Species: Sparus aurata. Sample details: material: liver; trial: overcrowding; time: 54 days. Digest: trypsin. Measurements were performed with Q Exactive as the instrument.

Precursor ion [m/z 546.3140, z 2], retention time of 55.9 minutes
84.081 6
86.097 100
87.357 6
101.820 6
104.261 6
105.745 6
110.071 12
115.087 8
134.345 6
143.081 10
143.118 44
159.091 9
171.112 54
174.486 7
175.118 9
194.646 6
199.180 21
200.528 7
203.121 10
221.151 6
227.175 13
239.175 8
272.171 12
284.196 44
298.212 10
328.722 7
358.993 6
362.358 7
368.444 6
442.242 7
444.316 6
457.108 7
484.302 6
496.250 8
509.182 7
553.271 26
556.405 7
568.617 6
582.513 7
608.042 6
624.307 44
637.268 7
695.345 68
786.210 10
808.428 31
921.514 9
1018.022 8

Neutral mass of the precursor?
1090.613 Da, the result of (m/z minus 1.00728) times 2.

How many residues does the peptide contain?
It contains 11 residues.

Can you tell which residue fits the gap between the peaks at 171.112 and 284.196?
The observed gap, 113.084, agrees with the residue mass of leucine or isoleucine (L/I), 113.084.

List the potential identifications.
#1 AVILAAGYGTR | 99%

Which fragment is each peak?
Imm-L/I at 86.097, AA-28 internal at 115.087, AA internal at 143.081, a2 at 143.118, b2 at 171.112, y1 at 175.118, IL-28 internal at 199.180, IL internal at 227.175, b3 at 284.196, ILA internal at 298.212, y4 at 496.250, y5 at 553.271, y6 at 624.307, y7 at 695.345, y8 at 808.428, y9 at 921.514

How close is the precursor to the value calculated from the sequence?
Error in ppm: 0.0 (calculated m/z 546.3140).